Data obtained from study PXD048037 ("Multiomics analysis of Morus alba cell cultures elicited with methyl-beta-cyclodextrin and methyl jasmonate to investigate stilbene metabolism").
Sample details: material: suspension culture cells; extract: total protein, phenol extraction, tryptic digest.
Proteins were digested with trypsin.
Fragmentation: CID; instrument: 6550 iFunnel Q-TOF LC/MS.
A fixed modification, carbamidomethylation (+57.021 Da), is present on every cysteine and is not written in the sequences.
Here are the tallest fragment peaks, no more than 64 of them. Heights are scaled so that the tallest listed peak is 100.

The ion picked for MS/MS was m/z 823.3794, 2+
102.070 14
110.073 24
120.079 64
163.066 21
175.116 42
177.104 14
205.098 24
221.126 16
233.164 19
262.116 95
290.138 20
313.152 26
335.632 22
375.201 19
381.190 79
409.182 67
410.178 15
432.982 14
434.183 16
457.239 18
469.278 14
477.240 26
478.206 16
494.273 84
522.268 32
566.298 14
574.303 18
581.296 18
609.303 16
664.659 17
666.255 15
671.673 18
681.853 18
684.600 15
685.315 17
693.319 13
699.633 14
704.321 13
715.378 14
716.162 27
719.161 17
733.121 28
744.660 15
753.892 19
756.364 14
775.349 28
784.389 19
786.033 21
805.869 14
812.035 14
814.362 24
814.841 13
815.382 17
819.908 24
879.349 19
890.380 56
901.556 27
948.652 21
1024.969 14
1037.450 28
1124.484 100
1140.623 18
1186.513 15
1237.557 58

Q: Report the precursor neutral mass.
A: 1644.744 Da, found by subtracting 1.00728 from the m/z and multiplying the difference by 2.

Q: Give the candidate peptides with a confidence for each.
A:
#1 GFGFISFDAEDAVDR, confident

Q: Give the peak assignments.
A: 175.116 (y(1)), 704.321 (y(6)), 775.349 (y(7)), 890.380 (y(8)), 1037.450 (y(9)), 1124.484 (y(10)), 1237.557 (y(11)), 205.098 (b(2)), 262.116 (b(3)), 409.182 (b(4)), 522.268 (b(5)), 609.303 (b(6)), 756.364 (b(7)), 1186.513 (b(11)), 177.104 (a(2)), 381.190 (a(4)), 494.273 (a(5)), 814.362 (p-H2O²⁺), 120.079 (immonium F)

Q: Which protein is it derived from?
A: Uncharacterized RNA-binding protein (L484_003718, W9S372, Morus notabilis), residues 152 to 166.